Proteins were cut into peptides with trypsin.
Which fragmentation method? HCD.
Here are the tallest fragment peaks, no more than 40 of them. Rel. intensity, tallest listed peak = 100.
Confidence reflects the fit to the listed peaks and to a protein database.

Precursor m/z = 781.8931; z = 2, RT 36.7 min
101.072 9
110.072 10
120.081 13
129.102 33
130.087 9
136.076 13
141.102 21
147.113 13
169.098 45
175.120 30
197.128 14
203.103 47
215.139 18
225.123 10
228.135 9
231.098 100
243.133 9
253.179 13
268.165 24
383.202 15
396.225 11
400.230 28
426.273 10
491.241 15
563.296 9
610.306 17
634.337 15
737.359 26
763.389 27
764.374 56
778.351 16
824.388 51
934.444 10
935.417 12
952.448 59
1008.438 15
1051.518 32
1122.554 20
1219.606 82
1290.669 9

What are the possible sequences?
#1 TEIPAVQSSSYPQR (0.99)

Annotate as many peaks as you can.
101.072 -> immonium Q; 136.076 -> immonium Y; 141.102 -> internal PA-28; 169.098 -> internal PA; 175.120 -> y1; 203.103 -> a2; 215.139 -> internal EI-28; 225.123 -> internal EI-18; 228.135 -> internal VQ; 231.098 -> b2; 243.133 -> internal EI; 268.165 -> internal PAV; 383.202 -> y3-17; 396.225 -> internal PAVQ; 400.230 -> y3; 563.296 -> y4; 610.306 -> y11^2+; 737.359 -> y6; 824.388 -> y7; 934.444 -> y8-18; 935.417 -> y8-17; 952.448 -> y8; 1051.518 -> y9; 1122.554 -> y10; 1219.606 -> y11

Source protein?
Centrosome-associated protein ALMS1 (ALMS1, Q8TCU4), residues 1040 to 1053.

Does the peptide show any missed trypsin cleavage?
None were missed.

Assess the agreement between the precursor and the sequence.
A theoretical m/z of 781.8941 puts the error at -1.3 ppm.

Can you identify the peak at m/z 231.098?
The ion b2 accounts for m/z 231.098: the first 2 residues (TE), charge 1+.